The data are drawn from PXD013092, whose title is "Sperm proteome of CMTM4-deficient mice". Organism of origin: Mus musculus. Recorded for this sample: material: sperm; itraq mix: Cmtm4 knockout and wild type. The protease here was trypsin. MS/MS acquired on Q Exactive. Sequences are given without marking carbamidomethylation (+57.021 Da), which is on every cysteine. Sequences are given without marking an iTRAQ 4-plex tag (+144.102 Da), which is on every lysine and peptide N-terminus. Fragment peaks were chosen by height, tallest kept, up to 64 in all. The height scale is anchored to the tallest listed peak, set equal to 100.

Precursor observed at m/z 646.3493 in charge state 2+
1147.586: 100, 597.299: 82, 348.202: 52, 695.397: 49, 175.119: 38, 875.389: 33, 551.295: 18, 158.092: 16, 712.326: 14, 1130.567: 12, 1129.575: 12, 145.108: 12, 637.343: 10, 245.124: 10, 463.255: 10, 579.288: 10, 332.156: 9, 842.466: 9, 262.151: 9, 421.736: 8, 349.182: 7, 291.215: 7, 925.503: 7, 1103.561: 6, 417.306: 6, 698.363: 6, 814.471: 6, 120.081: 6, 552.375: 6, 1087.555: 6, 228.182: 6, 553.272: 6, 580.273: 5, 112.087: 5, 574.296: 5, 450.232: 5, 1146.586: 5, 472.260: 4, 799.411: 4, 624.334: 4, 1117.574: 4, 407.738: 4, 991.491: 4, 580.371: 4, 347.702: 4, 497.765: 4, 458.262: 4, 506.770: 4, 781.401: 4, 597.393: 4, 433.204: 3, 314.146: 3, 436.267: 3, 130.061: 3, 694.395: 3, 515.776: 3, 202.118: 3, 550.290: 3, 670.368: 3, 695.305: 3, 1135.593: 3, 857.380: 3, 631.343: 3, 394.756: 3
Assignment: KYDFTSSR
Conf.: firm
Chemical formula: C52[13C]6H90N14[15N]2O17
Error: +2.2 ppm
Matched intensity: 57%
Cleavages seen: 7 of 7
Source protein: Very-long-chain enoyl-CoA reductase (Tecr, Q9CY27)
Position in protein: 116-123
Taxon: Mus musculus
Residues whose order the peaks leave open: none
Assigned peaks:
112.087 → immonium R-NH3
120.081 → immonium F
145.108 → whole tag
158.092 → y(1)-NH3+
175.119 → y(1)+
245.124 → y(2)-NH3+
262.151 → y(2)+
332.156 → y(3)-NH3+
349.182 → y(3)+
417.306 → b(1)+
421.736 → b(4)++
433.204 → y(4)-NH3+
450.232 → y(4)+
463.255 → b(5)-H2O++
472.260 → b(5)++
506.770 → b(6)-H2O++
515.776 → b(6)++
550.290 → b(7)-H2O++
552.375 → a(2)+
579.288 → y(5)-H2O+
580.273 → y(5)-NH3+
580.371 → b(2)+
597.299 → y(5)+
637.343 → precursor-H2O++
695.305 → y(6)-NH3+
695.397 → b(3)+
712.326 → y(6)+
814.471 → a(4)+
842.466 → b(4)+
857.380 → y(7)-H2O+
875.389 → y(7)+
925.503 → b(5)-H2O+
1117.574 → b(7)+